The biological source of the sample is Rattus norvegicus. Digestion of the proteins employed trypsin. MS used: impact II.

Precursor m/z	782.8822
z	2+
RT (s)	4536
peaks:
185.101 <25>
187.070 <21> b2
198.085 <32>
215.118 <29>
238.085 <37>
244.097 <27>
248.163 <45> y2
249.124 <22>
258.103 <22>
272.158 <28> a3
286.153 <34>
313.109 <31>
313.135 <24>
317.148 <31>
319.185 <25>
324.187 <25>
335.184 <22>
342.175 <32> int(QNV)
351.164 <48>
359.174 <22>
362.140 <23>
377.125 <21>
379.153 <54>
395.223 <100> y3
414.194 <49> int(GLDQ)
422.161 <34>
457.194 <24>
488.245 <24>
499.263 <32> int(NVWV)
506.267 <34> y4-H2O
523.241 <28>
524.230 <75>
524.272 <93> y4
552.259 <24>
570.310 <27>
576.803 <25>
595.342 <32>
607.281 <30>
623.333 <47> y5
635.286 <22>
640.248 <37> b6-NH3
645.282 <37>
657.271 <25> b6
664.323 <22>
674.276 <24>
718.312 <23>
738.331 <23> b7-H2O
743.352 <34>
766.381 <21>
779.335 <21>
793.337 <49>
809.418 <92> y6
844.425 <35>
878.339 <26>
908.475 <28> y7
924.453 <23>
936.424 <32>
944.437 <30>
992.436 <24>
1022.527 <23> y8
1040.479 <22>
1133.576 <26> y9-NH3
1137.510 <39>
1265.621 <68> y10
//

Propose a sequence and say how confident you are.
- EGLDQNVWVEFTK [secure]